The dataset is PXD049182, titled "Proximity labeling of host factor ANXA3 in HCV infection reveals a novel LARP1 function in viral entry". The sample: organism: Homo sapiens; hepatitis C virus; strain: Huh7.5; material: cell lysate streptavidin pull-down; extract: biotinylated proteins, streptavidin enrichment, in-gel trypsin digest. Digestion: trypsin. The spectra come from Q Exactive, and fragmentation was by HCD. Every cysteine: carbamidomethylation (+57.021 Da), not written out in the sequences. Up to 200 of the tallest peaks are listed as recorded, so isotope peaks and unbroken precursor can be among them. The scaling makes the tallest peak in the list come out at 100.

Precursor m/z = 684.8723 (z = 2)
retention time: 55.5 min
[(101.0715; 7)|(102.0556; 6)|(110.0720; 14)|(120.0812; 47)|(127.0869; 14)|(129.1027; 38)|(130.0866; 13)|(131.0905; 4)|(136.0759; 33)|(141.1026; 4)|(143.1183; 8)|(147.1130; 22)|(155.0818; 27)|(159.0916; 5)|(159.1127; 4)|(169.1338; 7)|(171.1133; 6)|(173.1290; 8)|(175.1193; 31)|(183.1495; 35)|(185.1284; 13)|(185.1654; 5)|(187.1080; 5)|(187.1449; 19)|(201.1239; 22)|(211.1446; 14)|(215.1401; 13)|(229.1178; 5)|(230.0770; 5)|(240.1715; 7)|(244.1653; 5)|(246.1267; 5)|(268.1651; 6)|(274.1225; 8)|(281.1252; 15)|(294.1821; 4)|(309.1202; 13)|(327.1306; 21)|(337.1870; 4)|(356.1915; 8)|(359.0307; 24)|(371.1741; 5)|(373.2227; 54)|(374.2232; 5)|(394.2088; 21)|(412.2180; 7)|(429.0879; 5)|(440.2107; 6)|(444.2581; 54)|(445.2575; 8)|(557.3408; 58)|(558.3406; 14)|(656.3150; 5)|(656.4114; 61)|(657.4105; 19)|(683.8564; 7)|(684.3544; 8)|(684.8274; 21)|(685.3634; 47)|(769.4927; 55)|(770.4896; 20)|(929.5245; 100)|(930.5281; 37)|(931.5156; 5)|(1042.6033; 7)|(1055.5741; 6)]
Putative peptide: GDGPICLVLAPTR, probability 99%
Calculated mass: 1367.7231 Da; Mass error: +5.1 ppm; Intensity explained: 60%; Backbone bonds with an ion: 9 of 12; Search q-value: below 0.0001; Precursor neutral mass: 1367.730 Da; Order taken from the database: G1-G3, P11-T12
Matched peaks: 175.1193 y_1, 373.2227 y_3, 444.2581 y_4, 557.3408 y_5, 656.4114 y_6, 769.4927 y_7, 929.5245 y_8, 1042.6033 y_9, 230.0770 b_3, 327.1306 b_4, 440.2107 b_5, 356.1915 y_3-NH3, 309.1202 b_4-H2O, 412.2180 a_5, 127.0869 GP-CO internal, 155.0818 GP internal, 183.1495 PI-CO internal, 185.1284 LA internal, 211.1446 PI internal, 246.1267 IC-CO internal, 268.1651 GPI internal, 274.1225 IC internal, 371.1741 PIC internal, 374.2232 y_3+i, 445.2575 y_4+i, 558.3406 y_5+i, 657.4105 y_6+i, 770.4896 y_7+i, 930.5281 y_8+i